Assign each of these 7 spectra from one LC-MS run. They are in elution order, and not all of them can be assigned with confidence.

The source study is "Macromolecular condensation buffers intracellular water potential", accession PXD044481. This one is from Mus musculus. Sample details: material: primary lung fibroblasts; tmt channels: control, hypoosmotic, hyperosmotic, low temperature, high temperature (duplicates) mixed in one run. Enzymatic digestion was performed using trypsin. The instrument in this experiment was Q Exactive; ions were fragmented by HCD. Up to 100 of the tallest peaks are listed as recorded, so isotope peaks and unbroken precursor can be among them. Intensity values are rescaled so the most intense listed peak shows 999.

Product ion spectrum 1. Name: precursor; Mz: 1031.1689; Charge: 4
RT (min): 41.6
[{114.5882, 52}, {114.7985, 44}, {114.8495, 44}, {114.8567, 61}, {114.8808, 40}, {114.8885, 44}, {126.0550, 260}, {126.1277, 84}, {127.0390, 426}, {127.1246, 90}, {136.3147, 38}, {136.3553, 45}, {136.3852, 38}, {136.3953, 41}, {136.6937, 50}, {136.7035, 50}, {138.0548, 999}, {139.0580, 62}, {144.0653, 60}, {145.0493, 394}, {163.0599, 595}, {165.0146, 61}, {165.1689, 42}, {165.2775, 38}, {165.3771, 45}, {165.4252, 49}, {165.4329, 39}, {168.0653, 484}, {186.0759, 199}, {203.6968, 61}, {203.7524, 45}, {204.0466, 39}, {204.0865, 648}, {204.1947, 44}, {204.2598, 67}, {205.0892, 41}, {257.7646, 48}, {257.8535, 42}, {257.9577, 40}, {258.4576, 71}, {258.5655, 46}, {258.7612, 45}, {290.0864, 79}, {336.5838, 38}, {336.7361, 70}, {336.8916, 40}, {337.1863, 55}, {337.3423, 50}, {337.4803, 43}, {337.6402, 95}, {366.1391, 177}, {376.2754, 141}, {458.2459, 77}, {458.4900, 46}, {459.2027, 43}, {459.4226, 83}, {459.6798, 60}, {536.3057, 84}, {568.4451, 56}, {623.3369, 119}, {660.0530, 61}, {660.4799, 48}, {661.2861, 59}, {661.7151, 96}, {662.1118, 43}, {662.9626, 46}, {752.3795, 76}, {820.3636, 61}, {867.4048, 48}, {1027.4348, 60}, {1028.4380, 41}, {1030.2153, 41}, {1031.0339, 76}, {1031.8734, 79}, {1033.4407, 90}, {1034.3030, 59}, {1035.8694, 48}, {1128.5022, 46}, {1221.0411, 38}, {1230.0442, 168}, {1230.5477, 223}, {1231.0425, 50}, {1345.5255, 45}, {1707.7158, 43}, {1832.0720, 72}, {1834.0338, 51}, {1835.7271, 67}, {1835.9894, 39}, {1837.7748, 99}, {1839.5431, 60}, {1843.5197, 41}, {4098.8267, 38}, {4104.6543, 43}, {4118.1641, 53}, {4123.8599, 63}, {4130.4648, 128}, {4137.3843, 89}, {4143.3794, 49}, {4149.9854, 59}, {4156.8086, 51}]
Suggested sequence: (tmt)-N(HexNAc2Hex9)ETHSIC(cam)SAC(cam)DESC(cam)K(tmt) at M+1
Confidence: high
Molecular formula: C153[13C]8H264N26[15N]2O89S3
Intensity explained: 41%
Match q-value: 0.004
Order taken from the database: N1-I6, C7-A9
Marked peaks:
m/z 376.2754: y_1
m/z 536.3057: y_2
m/z 623.3369: y_3
m/z 752.3795: y_4
m/z 867.4048: y_5
m/z 1027.4348: y_6
m/z 1345.5255: y_9
m/z 138.0548: oxonium HexNAc fragment
m/z 144.0653: oxonium HexNAc fragment
m/z 168.0653: oxonium HexNAc-2H2O
m/z 186.0759: oxonium HexNAc-H2O
m/z 204.0865: oxonium HexNAc
m/z 366.1391: oxonium HexHexNAc
m/z 820.3636: Y1+++
m/z 1128.5022: Y0++
m/z 1230.0442: Y1++
m/z 126.1277: tag reporter
m/z 127.1246: tag reporter
m/z 139.0580: oxonium HexNAc fragment iso1
m/z 205.0892: oxonium HexNAc iso1
m/z 1028.4380: y_6 iso1
m/z 1230.5477: Y1++ iso1
m/z 1231.0425: Y1++ iso2

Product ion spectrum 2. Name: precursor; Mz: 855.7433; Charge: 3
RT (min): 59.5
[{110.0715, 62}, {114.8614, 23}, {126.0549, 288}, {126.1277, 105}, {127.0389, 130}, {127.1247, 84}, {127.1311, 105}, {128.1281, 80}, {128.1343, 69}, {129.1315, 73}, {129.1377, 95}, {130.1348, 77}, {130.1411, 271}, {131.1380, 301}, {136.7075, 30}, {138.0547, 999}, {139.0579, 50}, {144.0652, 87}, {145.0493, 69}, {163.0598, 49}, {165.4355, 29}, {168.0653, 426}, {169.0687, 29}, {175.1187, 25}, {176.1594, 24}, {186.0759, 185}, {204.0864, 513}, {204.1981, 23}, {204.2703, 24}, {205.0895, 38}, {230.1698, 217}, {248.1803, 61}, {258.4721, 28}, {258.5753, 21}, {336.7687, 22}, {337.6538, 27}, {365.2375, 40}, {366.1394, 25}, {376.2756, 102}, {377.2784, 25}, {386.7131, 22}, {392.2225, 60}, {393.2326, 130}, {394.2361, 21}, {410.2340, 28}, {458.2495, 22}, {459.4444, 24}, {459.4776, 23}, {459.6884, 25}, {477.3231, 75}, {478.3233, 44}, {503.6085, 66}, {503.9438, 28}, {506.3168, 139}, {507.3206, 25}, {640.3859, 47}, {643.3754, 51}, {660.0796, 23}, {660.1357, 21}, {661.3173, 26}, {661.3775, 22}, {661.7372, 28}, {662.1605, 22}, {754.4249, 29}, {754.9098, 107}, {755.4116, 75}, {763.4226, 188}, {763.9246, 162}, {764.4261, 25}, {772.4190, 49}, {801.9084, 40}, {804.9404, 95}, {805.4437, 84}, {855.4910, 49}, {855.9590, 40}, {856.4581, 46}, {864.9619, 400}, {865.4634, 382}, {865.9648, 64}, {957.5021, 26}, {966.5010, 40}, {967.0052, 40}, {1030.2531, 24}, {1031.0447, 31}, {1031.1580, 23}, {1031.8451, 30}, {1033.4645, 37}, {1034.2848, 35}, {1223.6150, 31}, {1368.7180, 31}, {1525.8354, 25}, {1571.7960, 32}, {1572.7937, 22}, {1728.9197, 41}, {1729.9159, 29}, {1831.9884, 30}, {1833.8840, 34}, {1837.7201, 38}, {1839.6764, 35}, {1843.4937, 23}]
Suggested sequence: (tmt)-YIHENYTK(tmt) carrying about 1038 Da of N-glycan of unsettled composition, taking the precursor as the M+1 isotope peak
Confidence: high
Marked peaks:
m/z 376.2756: y_1
m/z 477.3231: y_2
m/z 640.3859: y_3
m/z 754.4249: y_4
m/z 393.2326: b_1
m/z 506.3168: b_2
m/z 643.3754: b_3
m/z 772.4190: b_4
m/z 386.7131: b_4++
m/z 365.2375: a_1
m/z 138.0547: oxonium HexNAc fragment
m/z 144.0652: oxonium HexNAc fragment
m/z 168.0653: oxonium HexNAc-2H2O
m/z 186.0759: oxonium HexNAc-H2O
m/z 204.0864: oxonium HexNAc
m/z 366.1394: oxonium HexHexNAc
m/z 763.4226: Y0++
m/z 864.9619: Y1++
m/z 966.5010: Y2++
m/z 1525.8354: Y0
m/z 1728.9197: Y1
m/z 110.0715: Imm-H
m/z 230.1698: whole tag
m/z 126.1277: tag reporter
m/z 127.1247: tag reporter
m/z 127.1311: tag reporter
m/z 128.1281: tag reporter
m/z 128.1343: tag reporter
m/z 129.1315: tag reporter
m/z 129.1377: tag reporter
m/z 130.1348: tag reporter
m/z 130.1411: tag reporter
m/z 131.1380: tag reporter
m/z 139.0579: oxonium HexNAc fragment iso1
m/z 169.0687: oxonium HexNAc-2H2O iso1
m/z 205.0895: oxonium HexNAc iso1
m/z 377.2784: y_1 iso1
m/z 394.2361: b_1 iso1
m/z 478.3233: y_2 iso1
m/z 507.3206: b_2 iso1
m/z 763.9246: Y0++ iso1
m/z 764.4261: Y0++ iso2
m/z 865.4634: Y1++ iso1
m/z 865.9648: Y1++ iso2
m/z 967.0052: Y2++ iso1
m/z 1729.9159: Y1 iso1

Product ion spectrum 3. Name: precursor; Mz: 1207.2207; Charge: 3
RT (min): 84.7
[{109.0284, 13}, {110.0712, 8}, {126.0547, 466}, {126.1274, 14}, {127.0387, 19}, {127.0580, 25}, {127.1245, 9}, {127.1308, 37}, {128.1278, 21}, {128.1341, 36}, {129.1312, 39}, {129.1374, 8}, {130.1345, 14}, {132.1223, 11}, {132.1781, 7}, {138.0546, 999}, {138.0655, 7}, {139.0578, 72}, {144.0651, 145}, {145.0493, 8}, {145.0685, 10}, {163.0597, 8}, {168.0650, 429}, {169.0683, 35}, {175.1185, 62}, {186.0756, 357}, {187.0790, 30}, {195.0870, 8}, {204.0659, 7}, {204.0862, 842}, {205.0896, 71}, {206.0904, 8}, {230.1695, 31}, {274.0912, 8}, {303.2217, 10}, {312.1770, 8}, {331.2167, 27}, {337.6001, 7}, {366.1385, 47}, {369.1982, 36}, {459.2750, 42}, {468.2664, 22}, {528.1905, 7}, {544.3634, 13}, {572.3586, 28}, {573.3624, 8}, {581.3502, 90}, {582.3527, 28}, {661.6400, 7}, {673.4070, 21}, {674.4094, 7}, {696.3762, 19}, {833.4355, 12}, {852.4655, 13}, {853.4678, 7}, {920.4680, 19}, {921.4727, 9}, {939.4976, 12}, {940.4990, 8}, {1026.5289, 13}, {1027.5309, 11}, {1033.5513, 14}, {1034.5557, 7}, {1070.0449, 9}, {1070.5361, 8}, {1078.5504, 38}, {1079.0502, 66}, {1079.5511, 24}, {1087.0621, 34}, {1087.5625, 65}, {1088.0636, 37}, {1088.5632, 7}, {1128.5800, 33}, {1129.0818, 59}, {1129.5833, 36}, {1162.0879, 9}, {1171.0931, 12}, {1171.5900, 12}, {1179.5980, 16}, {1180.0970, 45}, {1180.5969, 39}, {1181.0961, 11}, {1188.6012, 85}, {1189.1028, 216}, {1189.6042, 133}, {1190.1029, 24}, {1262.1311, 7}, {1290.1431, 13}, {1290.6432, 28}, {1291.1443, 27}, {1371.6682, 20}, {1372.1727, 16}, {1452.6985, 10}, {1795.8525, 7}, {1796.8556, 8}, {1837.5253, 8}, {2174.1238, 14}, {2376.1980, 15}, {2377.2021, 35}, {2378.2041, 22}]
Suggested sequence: (tmt)-TQLTC(cam)SLNSSGVDIVGHR plus an N-glycan near 1445 Da; its composition is open, taking the precursor as the M+2 isotope peak
Confidence: high
Marked peaks:
m/z 175.1185: y_1
m/z 369.1982: y_3
m/z 468.2664: y_4
m/z 581.3502: y_5
m/z 696.3762: y_6
m/z 852.4655: y_8
m/z 939.4976: y_9
m/z 1026.5289: y_10
m/z 331.2167: b_1
m/z 459.2750: b_2
m/z 572.3586: b_3
m/z 673.4070: b_4
m/z 833.4355: b_5
m/z 920.4680: b_6
m/z 1033.5513: b_7
m/z 544.3634: a_3
m/z 138.0546: oxonium HexNAc fragment
m/z 144.0651: oxonium HexNAc fragment
m/z 168.0650: oxonium HexNAc-2H2O
m/z 186.0756: oxonium HexNAc-H2O
m/z 204.0862: oxonium HexNAc
m/z 366.1385: oxonium HexHexNAc
m/z 1087.0621: Y0++
m/z 1188.6012: Y1++
m/z 1290.1431: Y2++
m/z 2376.1980: Y1
m/z 195.0870: int(GH)
m/z 230.1695: whole tag
m/z 126.1274: tag reporter
m/z 127.1245: tag reporter
m/z 127.1308: tag reporter
m/z 128.1278: tag reporter
m/z 128.1341: tag reporter
m/z 129.1312: tag reporter
m/z 129.1374: tag reporter
m/z 130.1345: tag reporter
m/z 139.0578: oxonium HexNAc fragment iso1
m/z 145.0685: oxonium HexNAc fragment iso1
m/z 169.0683: oxonium HexNAc-2H2O iso1
m/z 187.0790: oxonium HexNAc-H2O iso1
m/z 205.0896: oxonium HexNAc iso1
m/z 206.0904: oxonium HexNAc iso2
m/z 573.3624: b_3 iso1
m/z 582.3527: y_5 iso1
m/z 674.4094: b_4 iso1
m/z 853.4678: y_8 iso1
m/z 921.4727: b_6 iso1
m/z 940.4990: y_9 iso1
m/z 1027.5309: y_10 iso1
m/z 1034.5557: b_7 iso1
m/z 1087.5625: Y0++ iso1
m/z 1088.0636: Y0++ iso2
m/z 1088.5632: Y0++ iso3
m/z 1189.1028: Y1++ iso1
m/z 1189.6042: Y1++ iso2
m/z 1190.1029: Y1++ iso3
m/z 1290.6432: Y2++ iso1
m/z 1291.1443: Y2++ iso2
m/z 2377.2021: Y1 iso1
m/z 2378.2041: Y1 iso2

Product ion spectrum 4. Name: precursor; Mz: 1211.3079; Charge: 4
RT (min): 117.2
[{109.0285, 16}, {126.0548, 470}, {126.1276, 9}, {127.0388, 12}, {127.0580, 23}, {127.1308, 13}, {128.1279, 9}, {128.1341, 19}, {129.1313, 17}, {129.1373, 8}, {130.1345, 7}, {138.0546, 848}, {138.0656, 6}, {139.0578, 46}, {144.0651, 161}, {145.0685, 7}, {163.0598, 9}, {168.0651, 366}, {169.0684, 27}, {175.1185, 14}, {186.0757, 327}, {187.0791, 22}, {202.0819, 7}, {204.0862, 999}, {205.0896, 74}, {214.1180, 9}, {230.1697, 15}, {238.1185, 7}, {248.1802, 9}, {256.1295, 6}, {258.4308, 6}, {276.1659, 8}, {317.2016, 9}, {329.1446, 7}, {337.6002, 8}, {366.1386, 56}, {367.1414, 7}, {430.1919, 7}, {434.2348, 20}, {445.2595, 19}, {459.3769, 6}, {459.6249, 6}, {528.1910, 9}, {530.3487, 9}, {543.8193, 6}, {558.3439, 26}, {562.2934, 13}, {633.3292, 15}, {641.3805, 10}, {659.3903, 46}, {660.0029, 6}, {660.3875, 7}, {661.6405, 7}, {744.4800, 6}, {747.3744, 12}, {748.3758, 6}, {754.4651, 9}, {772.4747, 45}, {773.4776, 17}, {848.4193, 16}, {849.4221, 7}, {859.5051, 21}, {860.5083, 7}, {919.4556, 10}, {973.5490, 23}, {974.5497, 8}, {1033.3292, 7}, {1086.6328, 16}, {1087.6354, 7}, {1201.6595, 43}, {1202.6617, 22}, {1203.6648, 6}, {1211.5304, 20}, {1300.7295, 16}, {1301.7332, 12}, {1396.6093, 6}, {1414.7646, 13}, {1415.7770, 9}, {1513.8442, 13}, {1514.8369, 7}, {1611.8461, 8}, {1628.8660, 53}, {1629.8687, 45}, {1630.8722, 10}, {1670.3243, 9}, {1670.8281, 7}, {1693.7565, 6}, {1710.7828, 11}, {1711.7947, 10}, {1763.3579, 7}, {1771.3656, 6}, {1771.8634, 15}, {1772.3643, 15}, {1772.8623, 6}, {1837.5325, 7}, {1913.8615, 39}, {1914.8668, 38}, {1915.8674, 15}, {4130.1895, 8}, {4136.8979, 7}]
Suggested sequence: unidentified

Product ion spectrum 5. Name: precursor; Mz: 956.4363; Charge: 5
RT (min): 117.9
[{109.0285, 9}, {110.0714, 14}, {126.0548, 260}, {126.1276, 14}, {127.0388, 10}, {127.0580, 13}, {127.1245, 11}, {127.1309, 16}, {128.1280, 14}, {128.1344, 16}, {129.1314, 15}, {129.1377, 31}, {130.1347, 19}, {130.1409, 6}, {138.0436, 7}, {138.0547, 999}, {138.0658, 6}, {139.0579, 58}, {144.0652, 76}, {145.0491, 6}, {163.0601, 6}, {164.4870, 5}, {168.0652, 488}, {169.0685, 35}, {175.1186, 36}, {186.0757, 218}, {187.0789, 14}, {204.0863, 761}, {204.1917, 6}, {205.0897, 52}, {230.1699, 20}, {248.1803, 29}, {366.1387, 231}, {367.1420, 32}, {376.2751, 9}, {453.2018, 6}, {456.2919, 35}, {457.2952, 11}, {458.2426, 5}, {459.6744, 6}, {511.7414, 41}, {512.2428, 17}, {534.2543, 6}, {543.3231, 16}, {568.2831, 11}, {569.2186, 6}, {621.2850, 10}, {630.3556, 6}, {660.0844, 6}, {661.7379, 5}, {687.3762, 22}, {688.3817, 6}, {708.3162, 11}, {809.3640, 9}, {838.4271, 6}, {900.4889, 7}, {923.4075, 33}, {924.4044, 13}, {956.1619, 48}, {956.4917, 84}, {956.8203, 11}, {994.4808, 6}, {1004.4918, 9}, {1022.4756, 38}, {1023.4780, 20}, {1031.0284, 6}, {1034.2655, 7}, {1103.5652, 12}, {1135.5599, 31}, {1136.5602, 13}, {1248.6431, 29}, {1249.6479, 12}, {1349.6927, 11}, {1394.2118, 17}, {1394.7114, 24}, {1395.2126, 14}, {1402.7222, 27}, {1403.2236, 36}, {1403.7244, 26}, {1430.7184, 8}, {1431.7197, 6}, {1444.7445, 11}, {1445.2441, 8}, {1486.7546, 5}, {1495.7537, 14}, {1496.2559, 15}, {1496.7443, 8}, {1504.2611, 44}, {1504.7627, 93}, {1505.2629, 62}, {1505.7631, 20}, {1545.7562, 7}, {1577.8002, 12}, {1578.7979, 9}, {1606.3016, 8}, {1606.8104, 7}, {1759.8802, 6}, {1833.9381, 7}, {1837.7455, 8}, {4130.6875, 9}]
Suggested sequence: (tmt)-GC(cam)SSSTNVLLTLDNNVVNGSSPAIR, glycosylated (about 1972 Da of glycan, composition uncertain), taking the precursor as the M+2 isotope peak
Confidence: high
Marked peaks:
m/z 175.1186: y_1
m/z 456.2919: y_4
m/z 543.3231: y_5
m/z 687.3762: y_7
m/z 708.3162: b_5
m/z 923.4075: b_7
m/z 1022.4756: b_8
m/z 1135.5599: b_9
m/z 1248.6431: b_10
m/z 1349.6927: b_11
m/z 1577.8002: b_13
m/z 994.4808: a_8
m/z 138.0547: oxonium HexNAc fragment
m/z 144.0652: oxonium HexNAc fragment
m/z 168.0652: oxonium HexNAc-2H2O
m/z 186.0757: oxonium HexNAc-H2O
m/z 204.0863: oxonium HexNAc
m/z 366.1387: oxonium HexHexNAc
m/z 1402.7222: Y0++
m/z 1504.2611: Y1++
m/z 230.1699: whole tag
m/z 126.1276: tag reporter
m/z 127.1245: tag reporter
m/z 127.1309: tag reporter
m/z 128.1280: tag reporter
m/z 128.1344: tag reporter
m/z 129.1314: tag reporter
m/z 129.1377: tag reporter
m/z 130.1347: tag reporter
m/z 130.1409: tag reporter
m/z 139.0579: oxonium HexNAc fragment iso1
m/z 169.0685: oxonium HexNAc-2H2O iso1
m/z 187.0789: oxonium HexNAc-H2O iso1
m/z 205.0897: oxonium HexNAc iso1
m/z 367.1420: oxonium HexHexNAc iso1
m/z 457.2952: y_4 iso1
m/z 688.3817: y_7 iso1
m/z 924.4044: b_7 iso1
m/z 1023.4780: b_8 iso1
m/z 1136.5602: b_9 iso1
m/z 1249.6479: b_10 iso1
m/z 1403.2236: Y0++ iso1
m/z 1403.7244: Y0++ iso2
m/z 1504.7627: Y1++ iso1
m/z 1505.2629: Y1++ iso2
m/z 1505.7631: Y1++ iso3
m/z 1578.7979: b_13 iso1

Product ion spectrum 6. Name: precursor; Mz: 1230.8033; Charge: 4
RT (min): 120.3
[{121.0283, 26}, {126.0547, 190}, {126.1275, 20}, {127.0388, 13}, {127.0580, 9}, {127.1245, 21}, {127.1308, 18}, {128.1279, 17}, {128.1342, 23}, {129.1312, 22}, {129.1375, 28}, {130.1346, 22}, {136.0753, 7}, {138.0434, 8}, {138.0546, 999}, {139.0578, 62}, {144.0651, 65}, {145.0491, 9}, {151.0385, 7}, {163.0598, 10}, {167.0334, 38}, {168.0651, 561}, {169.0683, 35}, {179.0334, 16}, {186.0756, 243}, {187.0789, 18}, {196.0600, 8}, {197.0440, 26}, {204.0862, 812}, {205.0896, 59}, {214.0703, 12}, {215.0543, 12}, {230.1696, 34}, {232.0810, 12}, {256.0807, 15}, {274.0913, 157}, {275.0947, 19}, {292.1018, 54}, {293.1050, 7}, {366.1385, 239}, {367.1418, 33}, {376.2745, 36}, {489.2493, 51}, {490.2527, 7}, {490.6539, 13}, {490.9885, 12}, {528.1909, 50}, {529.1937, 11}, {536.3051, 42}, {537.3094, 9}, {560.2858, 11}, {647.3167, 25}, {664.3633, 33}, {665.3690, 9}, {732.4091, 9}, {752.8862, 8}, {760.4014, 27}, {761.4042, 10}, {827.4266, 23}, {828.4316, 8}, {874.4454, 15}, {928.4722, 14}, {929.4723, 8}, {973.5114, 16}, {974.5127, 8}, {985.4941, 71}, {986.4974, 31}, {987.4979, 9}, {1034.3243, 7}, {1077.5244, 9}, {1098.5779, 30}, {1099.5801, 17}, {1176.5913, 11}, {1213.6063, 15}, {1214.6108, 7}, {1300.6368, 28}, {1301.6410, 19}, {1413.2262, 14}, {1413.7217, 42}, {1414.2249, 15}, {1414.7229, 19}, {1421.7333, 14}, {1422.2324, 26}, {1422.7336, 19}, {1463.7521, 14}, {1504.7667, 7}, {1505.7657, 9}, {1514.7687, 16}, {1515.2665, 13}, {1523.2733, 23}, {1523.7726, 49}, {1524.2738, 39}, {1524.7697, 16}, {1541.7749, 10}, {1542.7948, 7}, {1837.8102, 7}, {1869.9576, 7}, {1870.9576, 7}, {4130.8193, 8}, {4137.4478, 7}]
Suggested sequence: (tmt)-SGDASIN(HexNAc4Hex6NeuAc1)VTNLQLSDIGTYQC(cam)K(tmt) at M+2
Confidence: high
Molecular formula: C194[13C]8H331N35[15N]2O100S
Intensity explained: 87%
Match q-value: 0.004
Order taken from the database: S1-D3, T9-Q12
Marked peaks:
m/z 376.2745: y_1
m/z 536.3051: y_2
m/z 664.3633: y_3
m/z 827.4266: y_4
m/z 928.4722: y_5
m/z 985.4941: y_6
m/z 1098.5779: y_7
m/z 1213.6063: y_8
m/z 1300.6368: y_9
m/z 1413.7217: y_10
m/z 489.2493: b_3
m/z 560.2858: b_4
m/z 647.3167: b_5
m/z 760.4014: b_6
m/z 874.4454: b_7
m/z 973.5114: b_8
m/z 1523.7726: y_11-H2O
m/z 732.4091: a_6
m/z 138.0546: oxonium HexNAc fragment
m/z 144.0651: oxonium HexNAc fragment
m/z 168.0651: oxonium HexNAc-2H2O
m/z 186.0756: oxonium HexNAc-H2O
m/z 204.0862: oxonium HexNAc
m/z 274.0913: oxonium NeuAc-H2O
m/z 292.1018: oxonium NeuAc
m/z 366.1385: oxonium HexHexNAc
m/z 528.1909: oxonium Hex2HexNAc
m/z 1421.7333: Y0++
m/z 1523.2733: Y1++
m/z 230.1696: whole tag
m/z 126.1275: tag reporter
m/z 127.1245: tag reporter
m/z 127.1308: tag reporter
m/z 128.1279: tag reporter
m/z 128.1342: tag reporter
m/z 129.1312: tag reporter
m/z 129.1375: tag reporter
m/z 130.1346: tag reporter
m/z 139.0578: oxonium HexNAc fragment iso1
m/z 169.0683: oxonium HexNAc-2H2O iso1
m/z 187.0789: oxonium HexNAc-H2O iso1
m/z 205.0896: oxonium HexNAc iso1
m/z 275.0947: oxonium NeuAc-H2O iso1
m/z 293.1050: oxonium NeuAc iso1
m/z 367.1418: oxonium HexHexNAc iso1
m/z 490.2527: b_3 iso1
m/z 529.1937: oxonium Hex2HexNAc iso1
m/z 537.3094: y_2 iso1
m/z 665.3690: y_3 iso1
m/z 761.4042: b_6 iso1
m/z 828.4316: y_4 iso1
m/z 929.4723: y_5 iso1
m/z 974.5127: b_8 iso1
m/z 986.4974: y_6 iso1
m/z 987.4979: y_6 iso2
m/z 1099.5801: y_7 iso1
m/z 1214.6108: y_8 iso1
m/z 1301.6410: y_9 iso1
m/z 1414.7229: y_10 iso1
m/z 1422.2324: Y0++ iso1
m/z 1422.7336: Y0++ iso2
m/z 1524.7697: y_11-H2O iso1

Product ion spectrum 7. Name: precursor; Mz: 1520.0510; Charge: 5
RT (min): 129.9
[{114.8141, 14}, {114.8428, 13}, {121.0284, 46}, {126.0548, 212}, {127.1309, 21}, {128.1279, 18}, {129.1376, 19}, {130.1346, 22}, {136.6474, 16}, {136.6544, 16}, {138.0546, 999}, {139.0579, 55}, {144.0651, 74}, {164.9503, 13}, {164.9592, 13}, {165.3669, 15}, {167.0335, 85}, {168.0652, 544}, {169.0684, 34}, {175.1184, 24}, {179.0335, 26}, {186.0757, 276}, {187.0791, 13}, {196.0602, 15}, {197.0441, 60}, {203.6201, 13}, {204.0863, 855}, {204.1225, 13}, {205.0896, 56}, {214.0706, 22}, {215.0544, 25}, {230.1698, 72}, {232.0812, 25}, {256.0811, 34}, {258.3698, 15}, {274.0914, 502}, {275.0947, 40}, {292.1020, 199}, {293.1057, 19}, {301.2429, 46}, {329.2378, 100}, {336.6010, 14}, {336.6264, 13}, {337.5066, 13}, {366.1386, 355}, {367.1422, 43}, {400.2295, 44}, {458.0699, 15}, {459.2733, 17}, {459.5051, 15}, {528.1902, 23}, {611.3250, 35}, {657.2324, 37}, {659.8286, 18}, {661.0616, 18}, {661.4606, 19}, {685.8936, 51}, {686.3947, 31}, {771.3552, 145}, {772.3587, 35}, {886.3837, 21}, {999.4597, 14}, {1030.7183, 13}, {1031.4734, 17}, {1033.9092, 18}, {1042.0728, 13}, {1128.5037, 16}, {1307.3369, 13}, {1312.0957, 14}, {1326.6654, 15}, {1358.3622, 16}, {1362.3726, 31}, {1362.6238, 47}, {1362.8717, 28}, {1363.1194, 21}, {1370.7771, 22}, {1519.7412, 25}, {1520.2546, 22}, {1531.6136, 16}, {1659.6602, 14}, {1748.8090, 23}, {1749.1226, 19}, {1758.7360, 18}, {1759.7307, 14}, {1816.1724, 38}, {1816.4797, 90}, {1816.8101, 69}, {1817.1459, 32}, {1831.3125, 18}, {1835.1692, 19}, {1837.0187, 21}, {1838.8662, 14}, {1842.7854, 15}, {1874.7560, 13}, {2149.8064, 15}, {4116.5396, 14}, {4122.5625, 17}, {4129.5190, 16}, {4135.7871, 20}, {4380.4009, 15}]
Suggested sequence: unidentified